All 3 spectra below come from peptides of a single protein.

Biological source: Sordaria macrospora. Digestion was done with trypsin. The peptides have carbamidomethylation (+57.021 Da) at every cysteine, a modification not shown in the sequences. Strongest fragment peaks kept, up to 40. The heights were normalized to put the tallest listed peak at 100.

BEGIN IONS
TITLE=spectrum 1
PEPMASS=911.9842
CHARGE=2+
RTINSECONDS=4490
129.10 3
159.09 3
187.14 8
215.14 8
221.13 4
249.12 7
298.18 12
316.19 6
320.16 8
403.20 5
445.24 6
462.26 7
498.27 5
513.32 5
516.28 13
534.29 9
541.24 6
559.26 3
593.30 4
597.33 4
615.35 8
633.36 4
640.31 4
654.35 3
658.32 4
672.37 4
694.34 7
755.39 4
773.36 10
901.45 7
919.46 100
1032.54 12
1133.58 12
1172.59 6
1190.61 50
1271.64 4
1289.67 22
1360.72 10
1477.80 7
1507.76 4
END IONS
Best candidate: TLTFAVGTIPGATMTVDK (confidence 99%)
Peak labels: y1-H2O = 129.10, a2 = 187.14, b2 = 215.14, int. TF-CO = 221.13, int. TF = 249.12, b3-H2O = 298.18, b3 = 316.19, int. TFA = 320.16, b4-H2O = 445.24, y4 = 462.26, b5-H2O = 516.28, b5 = 534.29, y5 = 593.30, b6-H2O = 615.35, b6 = 633.36, b7-H2O = 672.37, y6 = 694.34, y9-H2O = 901.45, y9 = 919.46, y10 = 1032.54, y11 = 1133.58, y12-H2O = 1172.59, y12 = 1190.61, y13 = 1289.67, y14 = 1360.72, y15 = 1507.76

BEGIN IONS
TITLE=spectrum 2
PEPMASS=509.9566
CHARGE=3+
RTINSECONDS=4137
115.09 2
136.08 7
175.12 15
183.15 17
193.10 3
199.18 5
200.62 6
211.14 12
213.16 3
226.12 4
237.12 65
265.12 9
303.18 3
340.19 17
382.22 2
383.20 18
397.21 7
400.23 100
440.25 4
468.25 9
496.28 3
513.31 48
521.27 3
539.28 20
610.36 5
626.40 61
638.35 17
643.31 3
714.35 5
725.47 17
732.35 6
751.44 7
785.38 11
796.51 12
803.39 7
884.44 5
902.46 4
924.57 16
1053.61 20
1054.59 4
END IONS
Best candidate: TYPLEGAAVLLPQR (confidence 99%)
Peak labels: Y immonium = 136.08, y1 = 175.12, int. PL-CO = 183.15, y3 2+ = 200.62, int. PL = 211.14, int. VL = 213.16, int. PQ = 226.12, a2 = 237.12, b2 = 265.12, y2 = 303.18, int. PLE = 340.19, y3-H2O = 382.22, y3-NH3 = 383.20, int. PLEG = 397.21, y3 = 400.23, int. PLEGA = 468.25, y4-NH3 = 496.28, y4 = 513.31, int. PLEGAA = 539.28, y5 = 626.40, b6-H2O = 643.31, b7-H2O = 714.35, y6 = 725.47, b7 = 732.35, b8-H2O = 785.38, y7 = 796.51, b8 = 803.39, b9-H2O = 884.44, b9 = 902.46, y9 = 924.57, y10 = 1053.61

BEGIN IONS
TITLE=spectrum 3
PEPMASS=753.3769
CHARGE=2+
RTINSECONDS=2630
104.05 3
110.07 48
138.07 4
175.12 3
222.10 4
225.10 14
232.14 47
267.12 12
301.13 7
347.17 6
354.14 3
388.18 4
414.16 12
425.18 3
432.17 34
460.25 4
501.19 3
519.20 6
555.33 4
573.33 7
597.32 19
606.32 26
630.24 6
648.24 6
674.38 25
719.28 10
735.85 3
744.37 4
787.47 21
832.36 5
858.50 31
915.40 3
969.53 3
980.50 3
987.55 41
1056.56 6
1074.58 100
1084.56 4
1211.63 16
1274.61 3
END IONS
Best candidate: MYHSEAITLLDGR (confidence 99%)
Peak labels: M immonium = 104.05, H immonium = 110.07, y1 = 175.12, int. HS = 225.10, y2 = 232.14, a2 = 267.12, int. YH = 301.13, y3 = 347.17, int. HSE = 354.14, b3-H2O = 414.16, int. HSEA = 425.18, b3 = 432.17, y4 = 460.25, b4-H2O = 501.19, b4 = 519.20, y5-H2O = 555.33, y5 = 573.33, y11-H2O 2+ = 597.32, y11 2+ = 606.32, b5 = 648.24, y6 = 674.38, b6 = 719.28, p-H2O 2+ = 744.37, y7 = 787.47, b7 = 832.36, y8 = 858.50, b8-H2O = 915.40, y9-H2O = 969.53, y9 = 987.55, y10-H2O = 1056.56, y10 = 1074.58, y11 = 1211.63, b11 = 1274.61

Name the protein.
WSC domain-containing protein (SMACR_04850, A0A8S8ZXU5).

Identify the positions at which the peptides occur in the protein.
TLTFAVGTIPGATMTVDK (154-171), TYPLEGAAVLLPQR (613-626), MYHSEAITLLDGR (733-745).

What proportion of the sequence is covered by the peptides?
The sequence coverage is 45 of 895 residues, equal to 5%.